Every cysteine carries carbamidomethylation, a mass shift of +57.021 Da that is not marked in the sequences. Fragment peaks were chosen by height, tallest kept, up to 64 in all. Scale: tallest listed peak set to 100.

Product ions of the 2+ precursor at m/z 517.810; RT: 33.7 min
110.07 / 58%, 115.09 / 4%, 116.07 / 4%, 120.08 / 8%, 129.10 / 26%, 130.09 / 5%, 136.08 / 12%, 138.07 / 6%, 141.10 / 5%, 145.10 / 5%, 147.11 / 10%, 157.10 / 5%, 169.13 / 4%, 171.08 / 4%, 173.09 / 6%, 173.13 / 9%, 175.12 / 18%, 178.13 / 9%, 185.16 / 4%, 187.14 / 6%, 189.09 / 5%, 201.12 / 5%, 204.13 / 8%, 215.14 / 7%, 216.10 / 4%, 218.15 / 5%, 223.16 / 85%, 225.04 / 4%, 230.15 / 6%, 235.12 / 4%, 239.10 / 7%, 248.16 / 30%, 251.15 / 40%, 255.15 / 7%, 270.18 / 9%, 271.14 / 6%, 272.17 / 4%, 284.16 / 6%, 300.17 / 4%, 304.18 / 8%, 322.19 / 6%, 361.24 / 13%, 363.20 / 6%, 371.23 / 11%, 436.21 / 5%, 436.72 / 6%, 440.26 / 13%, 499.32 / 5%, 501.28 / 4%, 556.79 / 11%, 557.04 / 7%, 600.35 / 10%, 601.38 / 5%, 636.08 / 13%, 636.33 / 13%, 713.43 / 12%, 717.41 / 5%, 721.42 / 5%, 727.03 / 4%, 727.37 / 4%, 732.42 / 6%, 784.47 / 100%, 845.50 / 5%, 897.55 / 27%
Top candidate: HIALVQTPR
Confidence in the match: secure
Mods: none | Chemical formula: C46H79N15O12 | Calculated monoisotopic mass: 1033.6033 Da | Matched intensity: 50% | Bonds covered: 7 of 8 | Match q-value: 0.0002 | Protein: Exopolyphosphatases and related proteins (A0A0F7SY43) | Protein's organism: Phaffia rhodozyma | Residues whose order the peaks leave open: Q6-T7
Annotated peaks: 110.07 = immonium H, 175.12 = y1, 223.16 = a2, 251.15 = b2, 255.15 = y2-NH3, 272.17 = y2, 304.18 = b3-H2O, 322.19 = b3, 501.28 = y4, 600.35 = y5, 713.43 = y6, 784.47 = y7, 897.55 = y8

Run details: In terms of species, the sample is from Phaffia rhodozyma. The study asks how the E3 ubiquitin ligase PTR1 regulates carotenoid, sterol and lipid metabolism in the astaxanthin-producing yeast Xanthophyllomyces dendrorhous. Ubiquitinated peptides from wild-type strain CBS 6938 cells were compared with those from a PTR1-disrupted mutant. Sample conditions: strain: CBS 6938; genotype: wild type; material: cells; time: 12 h culture; extract: K-ε-GG ubiquitin remnant peptide enrichment. Proteolysis: trypsin. The instrument in this experiment was Q Exactive HF-X; ions were fragmented by HCD.